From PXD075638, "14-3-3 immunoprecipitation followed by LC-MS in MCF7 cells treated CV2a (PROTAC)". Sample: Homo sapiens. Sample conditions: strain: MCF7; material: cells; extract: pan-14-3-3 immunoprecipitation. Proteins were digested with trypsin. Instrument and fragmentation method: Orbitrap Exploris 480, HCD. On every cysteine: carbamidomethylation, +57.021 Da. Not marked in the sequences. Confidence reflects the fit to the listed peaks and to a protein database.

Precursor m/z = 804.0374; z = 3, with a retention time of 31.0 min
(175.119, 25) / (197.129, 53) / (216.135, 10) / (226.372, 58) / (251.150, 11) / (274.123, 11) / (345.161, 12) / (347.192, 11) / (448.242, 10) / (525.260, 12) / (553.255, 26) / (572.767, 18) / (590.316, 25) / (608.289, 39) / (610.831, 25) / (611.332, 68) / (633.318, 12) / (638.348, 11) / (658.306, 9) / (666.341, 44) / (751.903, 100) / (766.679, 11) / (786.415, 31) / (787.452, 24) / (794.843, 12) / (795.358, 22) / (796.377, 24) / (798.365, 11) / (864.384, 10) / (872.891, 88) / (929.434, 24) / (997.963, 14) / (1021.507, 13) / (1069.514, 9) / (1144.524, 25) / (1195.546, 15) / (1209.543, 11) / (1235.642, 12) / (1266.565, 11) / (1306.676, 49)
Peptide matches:
- LCAAHLPTESDAPNHYQAVCR (confidence 0.99)
Mods: only the fixed ones
Molecular formula: C101H156N32O33S2
From protein: Protein spire homolog 1 (SPIRE1, Q08AE8)
Protein positions: 202-222
Taxon: Homo sapiens
Residues the ladder does not order: L1-C2, P7-D11, P13-H15, Q17-C20
Marked peaks:
175.12: y1
251.15: int(HL)
274.12: b2
345.16: b3
525.26: a5
553.26: b5
572.77: y9^2
608.29: y10^2
633.32: y5
638.35: a6
666.34: b6
796.38: y6
798.37: parent-17^3
864.38: y15-17^2
872.89: y15^2
929.43: y16^2
997.96: y17^2
1144.52: y9
1195.55: b11
1266.57: b12